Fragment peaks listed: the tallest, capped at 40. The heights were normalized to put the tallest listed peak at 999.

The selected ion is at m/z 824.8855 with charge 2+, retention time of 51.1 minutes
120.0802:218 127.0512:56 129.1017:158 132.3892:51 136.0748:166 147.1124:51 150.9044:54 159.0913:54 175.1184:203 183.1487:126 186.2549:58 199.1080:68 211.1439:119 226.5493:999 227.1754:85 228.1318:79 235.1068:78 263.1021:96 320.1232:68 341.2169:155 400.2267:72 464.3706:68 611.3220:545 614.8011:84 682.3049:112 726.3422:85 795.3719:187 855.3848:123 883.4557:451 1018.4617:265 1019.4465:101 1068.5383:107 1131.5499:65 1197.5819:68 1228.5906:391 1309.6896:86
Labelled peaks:
m/z 175.1184: y1
m/z 400.2267: y3
m/z 611.3220: y5
m/z 726.3422: y6
m/z 855.3848: y7
m/z 1018.4617: y8
m/z 1131.5499: y9
m/z 1228.5906: y10
m/z 614.8011: y10++
m/z 263.1021: b2
m/z 320.1232: b3
m/z 235.1068: a2
m/z 183.1487: PL-CO internal
m/z 199.1080: TP internal
m/z 211.1439: PL internal
m/z 120.0802: imm F
m/z 136.0748: imm Y
Suggested sequence: FDGTPLYEDPNPQR (near certain)
Modifications: none; Formula: C73H105N19O25; Mass error: +2.2 ppm; Share of listed intensity explained: 48%; Cleavages seen: 10 of 13; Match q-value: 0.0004; Order not shown by the fragments: F1-D2, P10-N11, P12-Q13

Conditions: Sample details: material: tomb wall material. Digestion of the proteins employed trypsin. Mass spectrometer used: Orbitrap Exploris 480.